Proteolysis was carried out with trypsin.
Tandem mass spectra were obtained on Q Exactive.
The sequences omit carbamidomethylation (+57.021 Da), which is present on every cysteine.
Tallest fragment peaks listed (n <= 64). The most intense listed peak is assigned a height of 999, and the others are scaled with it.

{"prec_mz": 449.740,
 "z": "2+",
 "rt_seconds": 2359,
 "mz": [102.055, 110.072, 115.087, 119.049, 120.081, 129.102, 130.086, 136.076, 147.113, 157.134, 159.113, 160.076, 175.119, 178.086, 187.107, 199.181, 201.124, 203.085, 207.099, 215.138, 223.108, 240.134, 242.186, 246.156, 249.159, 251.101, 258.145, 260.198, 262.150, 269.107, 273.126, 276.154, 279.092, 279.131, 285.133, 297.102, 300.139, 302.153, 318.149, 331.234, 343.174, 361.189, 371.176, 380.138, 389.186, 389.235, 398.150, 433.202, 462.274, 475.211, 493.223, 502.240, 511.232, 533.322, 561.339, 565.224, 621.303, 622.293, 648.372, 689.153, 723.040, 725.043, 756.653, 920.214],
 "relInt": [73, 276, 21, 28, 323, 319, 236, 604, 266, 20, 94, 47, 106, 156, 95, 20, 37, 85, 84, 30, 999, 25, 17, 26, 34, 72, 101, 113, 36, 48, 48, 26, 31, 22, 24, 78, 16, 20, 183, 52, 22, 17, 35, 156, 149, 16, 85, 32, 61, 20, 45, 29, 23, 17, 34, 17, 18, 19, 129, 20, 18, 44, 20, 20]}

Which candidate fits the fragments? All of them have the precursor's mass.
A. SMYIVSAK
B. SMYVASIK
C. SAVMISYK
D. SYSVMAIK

D, peptide SYSVMAIK.

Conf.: 99%
Peak labels:
| m/z | ion |
|---|---|
| 129.102 | y1-18 |
| 130.086 | y1-17 |
| 136.076 | immonium Y |
| 147.113 | y1 |
| 159.113 | int SV-28 |
| 187.107 | int SV |
| 203.085 | int MA |
| 223.108 | a2 |
| 242.186 | y2-18 |
| 251.101 | b2 |
| 260.198 | y2 |
| 300.139 | int SVM-18 |
| 302.153 | int VMA |
| 318.149 | int SVM |
| 331.234 | y3 |
| 389.186 | int SVMA |
| 462.274 | y4 |
| 561.339 | y5 |
| 648.372 | y6 |